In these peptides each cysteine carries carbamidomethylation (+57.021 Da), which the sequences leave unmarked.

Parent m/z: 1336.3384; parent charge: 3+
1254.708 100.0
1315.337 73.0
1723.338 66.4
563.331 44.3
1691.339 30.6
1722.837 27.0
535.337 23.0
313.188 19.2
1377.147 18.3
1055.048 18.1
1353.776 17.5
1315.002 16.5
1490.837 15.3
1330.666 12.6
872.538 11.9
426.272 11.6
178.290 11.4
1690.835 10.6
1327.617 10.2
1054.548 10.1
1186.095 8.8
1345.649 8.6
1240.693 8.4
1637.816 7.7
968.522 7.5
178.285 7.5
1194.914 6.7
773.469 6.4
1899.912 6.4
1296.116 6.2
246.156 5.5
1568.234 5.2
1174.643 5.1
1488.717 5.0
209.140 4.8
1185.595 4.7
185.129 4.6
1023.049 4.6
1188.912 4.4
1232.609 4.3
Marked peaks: 246.156 = y2 +AR, 1254.708 = y11, 1353.776 = y12 +V, 1490.837 = y13 +H, 968.522 = y17^2, 1054.548 = y19^2 +GD, 1185.595 = y21^2 +FD, 1568.234 = y28^2, 1722.837 = y31^2 +PLV, 185.129 = b2 +AI, 313.188 = b3 +Q, 426.272 = b4 +L, 563.331 = b5 +H, 773.469 = b7 +PL, 872.538 = b8 +V, 1174.643 = b11 +CAA, 1637.816 = b15, 1899.912 = b17 +FD, 1327.617 = b24^2, 1377.147 = b25^2 +V, 1690.835 = y31-64^2, 535.337 = a5, 1315.002 = prec-64^3, 1330.666 = prec-17^3, 1055.048 = y19^2 13C, 1186.095 = y21^2 13C, 1315.337 = prec-64^3 13C, 1691.339 = y31-64^2 13C, 1723.338 = y31^2 13C
Sequences that fit: {"AIQLHPLVCAAYNADFDGDQM[Oxidation]AVHVPLTLE[Methyl]AQLEAR": "20%", "AIQLHPLVCAAYNADFDGDQM[Oxidation]AVHVPLTLEAQLE[Methyl]AR": "20%"}

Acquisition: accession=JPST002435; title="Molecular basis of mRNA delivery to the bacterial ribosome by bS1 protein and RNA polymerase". organism=Escherichia coli. Sample conditions: fraction: peptide SEC fraction 5. Protein digestion was performed with trypsin. Instrument: Orbitrap Fusion Lumos (fragmentation by HCD).